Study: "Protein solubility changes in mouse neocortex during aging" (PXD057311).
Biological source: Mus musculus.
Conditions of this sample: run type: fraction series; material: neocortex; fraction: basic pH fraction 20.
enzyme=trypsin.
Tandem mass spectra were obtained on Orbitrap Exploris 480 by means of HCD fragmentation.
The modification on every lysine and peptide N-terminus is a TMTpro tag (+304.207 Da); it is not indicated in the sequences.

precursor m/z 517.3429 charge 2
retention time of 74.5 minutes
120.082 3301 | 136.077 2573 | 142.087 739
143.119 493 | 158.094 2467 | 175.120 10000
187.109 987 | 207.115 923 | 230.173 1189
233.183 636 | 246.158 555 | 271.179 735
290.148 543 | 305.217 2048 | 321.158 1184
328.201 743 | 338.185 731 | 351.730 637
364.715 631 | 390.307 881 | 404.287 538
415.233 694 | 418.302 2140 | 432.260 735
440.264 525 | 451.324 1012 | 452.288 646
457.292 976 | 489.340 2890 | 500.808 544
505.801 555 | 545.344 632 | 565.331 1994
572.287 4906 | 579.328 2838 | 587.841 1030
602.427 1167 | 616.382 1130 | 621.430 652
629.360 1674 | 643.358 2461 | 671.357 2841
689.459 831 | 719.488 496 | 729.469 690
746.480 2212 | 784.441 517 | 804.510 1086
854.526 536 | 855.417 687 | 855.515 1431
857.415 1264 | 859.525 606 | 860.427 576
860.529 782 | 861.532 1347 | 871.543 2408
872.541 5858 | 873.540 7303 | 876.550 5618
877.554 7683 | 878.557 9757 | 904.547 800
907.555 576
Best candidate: LALSGLR (near certain)
Mass error: +9.3 ppm; Matched intensity: 25%; Backbone bonds with an ion: 6 of 6; Source protein: Selenoprotein N (Selenon, D3Z2R5); Residues: 149-155; Protein's organism: Mus musculus; Stretches of unproven order: none
Matched peaks: 158.094 [y1-NH3], 175.120 [y1], 271.179 [y2-NH3], 305.217 [tag ion], 328.201 [y3-NH3], 390.307 [a1], 415.233 [y4-NH3], 418.302 [b1], 432.260 [y4], 489.340 [b2], 545.344 [y5], 602.427 [b3], 616.382 [y6], 689.459 [b4], 746.480 [b5]